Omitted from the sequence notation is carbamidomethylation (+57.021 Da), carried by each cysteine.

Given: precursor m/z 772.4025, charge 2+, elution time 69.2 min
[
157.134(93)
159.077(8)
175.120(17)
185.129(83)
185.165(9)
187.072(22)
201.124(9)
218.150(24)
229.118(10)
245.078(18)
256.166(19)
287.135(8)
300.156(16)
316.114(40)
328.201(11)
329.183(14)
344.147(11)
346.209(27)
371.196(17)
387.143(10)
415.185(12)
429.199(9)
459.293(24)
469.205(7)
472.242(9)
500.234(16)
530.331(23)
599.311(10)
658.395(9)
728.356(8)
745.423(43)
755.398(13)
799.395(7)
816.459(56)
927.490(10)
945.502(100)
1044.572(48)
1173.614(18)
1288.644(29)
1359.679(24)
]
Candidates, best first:
- ALADEVEASQALQAK, probability 99%
PTMs: none | Precursor error: +1.0 ppm | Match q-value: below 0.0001
Fragment matches: 157.134 = a2+, 159.077 = AS internal, 185.129 = b2+, 187.072 = AD internal, 201.124 = y2-NH3+, 218.150 = y2+, 229.118 = EV internal, 245.078 = DE internal, 256.166 = b3+, 287.135 = ASQ internal, 300.156 = LAD internal, 316.114 = ADE internal, 328.201 = y3-H2O+, 329.183 = y3-NH3+, 344.147 = DEV internal, 346.209 = y3+, 371.196 = b4+, 415.185 = ADEV internal, 429.199 = LADE internal, 459.293 = y4+, 472.242 = a5+, 500.234 = b5+, 530.331 = y5+, 599.311 = b6+, 658.395 = y6+, 745.423 = y7+, 816.459 = y8+, 927.490 = y9-H2O+, 945.502 = y9+, 1044.572 = y10+, 1173.614 = y11+, 1288.644 = y12+, 1359.679 = y13+

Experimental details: Species of origin: Bombyx mori. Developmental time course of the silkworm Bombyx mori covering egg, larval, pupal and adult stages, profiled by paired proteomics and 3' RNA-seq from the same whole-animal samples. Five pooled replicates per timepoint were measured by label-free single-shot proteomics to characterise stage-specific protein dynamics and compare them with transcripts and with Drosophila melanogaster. Experimental condition: material: whole animal; time: pupa, day 3 post-pupation; stage: pupa. Enzyme: trypsin. Note that the data were acquired on Orbitrap Exploris 480 with HCD fragmentation.